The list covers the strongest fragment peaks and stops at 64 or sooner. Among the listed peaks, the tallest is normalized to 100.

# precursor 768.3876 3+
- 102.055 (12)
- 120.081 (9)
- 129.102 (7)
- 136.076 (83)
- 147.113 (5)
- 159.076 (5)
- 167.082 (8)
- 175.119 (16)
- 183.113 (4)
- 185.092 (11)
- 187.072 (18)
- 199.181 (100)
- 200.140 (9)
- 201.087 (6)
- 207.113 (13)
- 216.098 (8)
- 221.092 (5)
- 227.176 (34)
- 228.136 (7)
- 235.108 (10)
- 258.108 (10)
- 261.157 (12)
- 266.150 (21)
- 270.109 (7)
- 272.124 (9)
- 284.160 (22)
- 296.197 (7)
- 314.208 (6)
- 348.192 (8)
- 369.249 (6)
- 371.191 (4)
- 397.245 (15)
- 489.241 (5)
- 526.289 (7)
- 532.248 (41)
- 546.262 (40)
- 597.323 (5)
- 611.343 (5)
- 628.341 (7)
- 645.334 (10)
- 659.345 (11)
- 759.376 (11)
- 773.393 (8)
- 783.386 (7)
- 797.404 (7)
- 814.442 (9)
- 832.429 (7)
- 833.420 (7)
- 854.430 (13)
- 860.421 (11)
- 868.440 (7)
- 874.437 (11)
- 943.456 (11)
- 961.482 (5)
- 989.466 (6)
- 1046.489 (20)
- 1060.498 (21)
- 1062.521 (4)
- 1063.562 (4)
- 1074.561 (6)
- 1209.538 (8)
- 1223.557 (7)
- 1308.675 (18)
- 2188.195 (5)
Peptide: LIPSVLEAGEAYGETNIGNGE(me)R
Match confidence: doubtful
Close rivals: n/a
Fragment assignments: y1 175.119; y4 489.241; y5 546.262; y6 659.345; y7 773.393; y8 874.437; y10 1060.498; y11 1223.557; b2 227.176; a2 199.181; internal GE-28 159.076; internal PS-18 167.082; internal PS 185.092; internal GE 187.072; internal NI-28 200.140; internal EA 201.087; internal AY-28 207.113; internal TN 216.098; internal YG 221.092; internal NI 228.136; internal AY 235.108; internal EAG 258.108; internal PSV-18 266.150; internal PSV 284.160; internal LEAG 371.191; internal IPSV 397.245; internal PSVLE 526.289; internal PSVLEA 597.323; imm(E) 102.055; imm(Y) 136.076

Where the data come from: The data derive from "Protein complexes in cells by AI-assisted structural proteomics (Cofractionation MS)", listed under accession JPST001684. Taxonomy: Bacillus subtilis subsp. subtilis str. 168. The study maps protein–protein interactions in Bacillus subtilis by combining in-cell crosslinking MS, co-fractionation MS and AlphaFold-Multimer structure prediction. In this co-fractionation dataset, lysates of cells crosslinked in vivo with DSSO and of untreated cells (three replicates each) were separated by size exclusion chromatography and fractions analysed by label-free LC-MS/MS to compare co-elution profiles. Recorded for this sample: strain: 168. Peptides were generated by digestion with trypsin. MS used: Q Exactive.